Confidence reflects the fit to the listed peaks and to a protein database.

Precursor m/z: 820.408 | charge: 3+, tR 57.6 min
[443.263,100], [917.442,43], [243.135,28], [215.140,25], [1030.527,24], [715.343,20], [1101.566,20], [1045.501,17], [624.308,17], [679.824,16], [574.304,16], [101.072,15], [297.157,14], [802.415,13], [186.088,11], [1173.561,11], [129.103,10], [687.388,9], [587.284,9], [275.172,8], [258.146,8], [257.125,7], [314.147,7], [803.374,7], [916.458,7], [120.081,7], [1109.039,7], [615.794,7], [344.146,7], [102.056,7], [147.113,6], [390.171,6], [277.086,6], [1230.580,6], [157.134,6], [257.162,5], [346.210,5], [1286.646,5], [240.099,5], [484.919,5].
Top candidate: IEM[Oxidation]EQRLEQGQAIDDLMPAQK
How sure: 0.99
Alternative assignments: -
Modifications: oxidation on M3
Elemental formula: C102H171N29O37S2
Theoretical neutral mass: 2458.1832 Da
Matched intensity: 93%
Source protein: Creatine kinase B-type (Ckb, Q04447)
Protein's organism: Mus musculus
Neutral mass: 2458.202 Da
Order not shown by the fragments: I1-E2, E4-R6
Peak labels:
* 101.072 = Q immonium
* 102.056 = E immonium
* 129.103 = y1-H2O
* 147.113 = y1
* 186.088 = internal-QG
* 215.140 = a2
* 243.135 = b2
* 257.125 = internal-GQA
* 257.162 = y2-H2O
* 258.146 = y2-NH3
* 275.172 = y2
* 277.086 = internal-EM[Oxidation]
* 297.157 = internal-PAQ
* 314.147 = internal-QGQ
* 344.146 = internal-IDD
* 346.210 = y3
* 390.171 = b3
* 443.263 = y4
* 574.304 = y5
* 587.284 = b9^2
* 615.794 = b10^2
* 679.824 = b11^2
* 687.388 = y6
* 715.343 = b12^2
* 802.415 = y7
* 803.374 = b6
* 916.458 = b7
* 917.442 = y8
* 1030.527 = y9
* 1045.501 = b8
* 1101.566 = y10
* 1109.039 = y19^2
* 1173.561 = b9
* 1230.580 = b10
* 1286.646 = y12

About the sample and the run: Organism(s): Mus musculus. Sample details: material: brain; strain: C57BL/KS; genotype: Lepr db/+; health: lean control; time: age 15 weeks. Digestion: none; peptides measured without protease treatment. The fragmentation method was HCD.